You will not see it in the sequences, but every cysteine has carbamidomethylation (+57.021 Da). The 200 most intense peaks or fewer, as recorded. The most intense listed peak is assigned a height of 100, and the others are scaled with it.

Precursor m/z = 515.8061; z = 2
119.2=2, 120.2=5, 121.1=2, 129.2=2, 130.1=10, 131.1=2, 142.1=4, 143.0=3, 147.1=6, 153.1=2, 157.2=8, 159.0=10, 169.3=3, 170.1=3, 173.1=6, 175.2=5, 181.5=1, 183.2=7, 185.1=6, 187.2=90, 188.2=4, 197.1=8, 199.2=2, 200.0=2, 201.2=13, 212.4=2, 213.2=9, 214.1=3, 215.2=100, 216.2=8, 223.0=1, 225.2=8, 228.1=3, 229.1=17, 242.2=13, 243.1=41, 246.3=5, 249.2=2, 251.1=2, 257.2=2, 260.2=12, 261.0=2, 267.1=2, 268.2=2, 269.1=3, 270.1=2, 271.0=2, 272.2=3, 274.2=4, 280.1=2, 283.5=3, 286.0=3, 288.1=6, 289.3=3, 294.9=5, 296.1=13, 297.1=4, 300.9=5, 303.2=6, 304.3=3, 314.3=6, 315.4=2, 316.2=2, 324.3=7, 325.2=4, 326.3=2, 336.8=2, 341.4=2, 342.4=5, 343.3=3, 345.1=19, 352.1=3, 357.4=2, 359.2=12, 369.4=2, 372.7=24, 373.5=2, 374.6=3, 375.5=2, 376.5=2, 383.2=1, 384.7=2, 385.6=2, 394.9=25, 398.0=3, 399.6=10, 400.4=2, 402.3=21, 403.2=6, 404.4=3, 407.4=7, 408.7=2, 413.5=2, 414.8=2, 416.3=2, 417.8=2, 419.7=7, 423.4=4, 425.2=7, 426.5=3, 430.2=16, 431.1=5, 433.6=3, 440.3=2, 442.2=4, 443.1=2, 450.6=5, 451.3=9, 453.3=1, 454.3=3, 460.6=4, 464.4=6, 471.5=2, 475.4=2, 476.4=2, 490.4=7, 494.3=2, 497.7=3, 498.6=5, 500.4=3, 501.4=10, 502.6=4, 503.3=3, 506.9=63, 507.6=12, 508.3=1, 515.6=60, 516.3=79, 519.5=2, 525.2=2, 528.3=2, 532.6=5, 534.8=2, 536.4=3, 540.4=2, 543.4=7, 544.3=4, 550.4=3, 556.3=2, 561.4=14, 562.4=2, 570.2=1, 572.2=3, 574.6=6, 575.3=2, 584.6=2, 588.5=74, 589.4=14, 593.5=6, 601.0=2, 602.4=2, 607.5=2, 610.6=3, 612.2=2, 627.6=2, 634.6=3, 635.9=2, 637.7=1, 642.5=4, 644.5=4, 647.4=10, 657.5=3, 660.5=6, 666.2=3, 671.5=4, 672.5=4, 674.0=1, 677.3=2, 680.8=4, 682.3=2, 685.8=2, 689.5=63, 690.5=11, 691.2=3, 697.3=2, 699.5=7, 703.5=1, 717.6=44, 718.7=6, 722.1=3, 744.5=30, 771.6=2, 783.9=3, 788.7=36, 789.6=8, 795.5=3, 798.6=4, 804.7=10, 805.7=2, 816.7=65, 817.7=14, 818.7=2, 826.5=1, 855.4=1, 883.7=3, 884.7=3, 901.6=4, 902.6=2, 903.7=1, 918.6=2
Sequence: ELVTWVRK, 0.99
Molecular formula: C48H79N13O12
Calculated monoisotopic mass: 1029.5971 Da
Error: +0.5 ppm
Cleavages seen: 6 of 7
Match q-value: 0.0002
Protein match: Acetyl-coenzyme A synthetase (acsA, A9W5V0)
Species: Methylorubrum extorquens
Peak assignments: 147.1 = y1; 402.3 = y3; 588.5 = y4; 689.5 = y5; 788.7 = y6; 394.9 = y6^2; 451.3 = y7^2; 243.1 = b2; 130.1 = y1-17; 671.5 = y5-18; 672.5 = y5-17; 883.7 = y7-18; 225.2 = b2-18; 324.3 = b3-18; 215.2 = a2; 314.3 = a3; 506.9 = p-18^2; 403.2 = y3 13C; 589.4 = y4 13C; 690.5 = y5 13C; 789.6 = y6 13C

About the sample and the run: The biological material was derived from Methylorubrum extorquens PA1. Experimental condition: strain: PA1; material: bacterial cells. For digestion, trypsin was used. These are HCD spectra acquired on Orbitrap Fusion. MS2 resolution: low (0.5 m/z tolerance).